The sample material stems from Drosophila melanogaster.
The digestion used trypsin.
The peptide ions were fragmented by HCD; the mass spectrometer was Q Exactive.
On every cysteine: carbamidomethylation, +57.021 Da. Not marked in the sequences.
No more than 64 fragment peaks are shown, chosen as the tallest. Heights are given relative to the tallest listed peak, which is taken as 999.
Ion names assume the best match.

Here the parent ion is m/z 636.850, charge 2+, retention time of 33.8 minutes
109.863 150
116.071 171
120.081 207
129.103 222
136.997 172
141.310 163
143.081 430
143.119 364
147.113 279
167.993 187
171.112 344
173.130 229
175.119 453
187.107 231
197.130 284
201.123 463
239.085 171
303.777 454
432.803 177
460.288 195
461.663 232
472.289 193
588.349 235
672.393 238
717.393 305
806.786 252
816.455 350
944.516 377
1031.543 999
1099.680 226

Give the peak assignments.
[(175.119, "y1 +R"), (460.288, "y4 +ATL"), (588.349, "y5 +Q"), (717.393, "y6 +E"), (816.455, "y7 +V"), (944.516, "y9 +GA"), (1031.543, "y10 +S"), (143.081, "b2 +AA")]

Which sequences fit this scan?
AAVSGAVEQATLR
Match confidence: 99%
Lower-ranked matches: none

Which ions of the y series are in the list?
y1, y4, y5, y6, y7, y9 and y10.

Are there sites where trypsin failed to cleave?
None.

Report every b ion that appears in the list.
b2.